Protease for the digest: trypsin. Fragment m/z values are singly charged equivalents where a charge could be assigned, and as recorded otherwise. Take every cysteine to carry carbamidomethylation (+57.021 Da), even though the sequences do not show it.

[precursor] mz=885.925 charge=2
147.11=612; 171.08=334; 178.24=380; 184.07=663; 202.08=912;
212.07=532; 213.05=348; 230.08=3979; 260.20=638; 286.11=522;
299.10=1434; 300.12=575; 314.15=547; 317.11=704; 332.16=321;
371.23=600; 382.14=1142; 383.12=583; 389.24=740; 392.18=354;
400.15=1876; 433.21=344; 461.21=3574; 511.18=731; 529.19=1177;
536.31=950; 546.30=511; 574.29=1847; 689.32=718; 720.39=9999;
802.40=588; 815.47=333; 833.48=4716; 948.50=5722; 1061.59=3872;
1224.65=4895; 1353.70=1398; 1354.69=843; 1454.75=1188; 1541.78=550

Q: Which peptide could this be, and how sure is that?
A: NDSTEYLDLPSFEIK, probability 99%

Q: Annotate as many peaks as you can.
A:
147.11 y1
260.20 y2
389.24 y3
536.31 y4
720.39 y6
833.48 y7
948.50 y8
1061.59 y9
1224.65 y10
1353.70 y11
1454.75 y12
1541.78 y13
230.08 b2
317.11 b3
371.23 y3-18
815.47 y7-18
212.07 b2-18
213.05 b2-17
299.10 b3-18
400.15 b4-18
529.19 b5-18
202.08 a2
314.15 int PSF-18
332.16 int PSF
392.18 int YLD
461.21 int PSFE
574.29 int PSFEI

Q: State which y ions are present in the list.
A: y1, y2, y3, y4, y6, y7, y8, y9, y10, y11, y12 and y13.

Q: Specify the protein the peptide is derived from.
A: Uncharacterized protein LOC113492127 isoform X1 (LOC113492127, A0A7E5VAF0, Trichoplusia ni), residues 1364 to 1378.

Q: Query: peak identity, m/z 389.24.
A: The peak at m/z 389.24 is assigned to y3, which represents the last 3 residues (EIK), charge 1+.

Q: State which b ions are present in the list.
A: b2 and b3.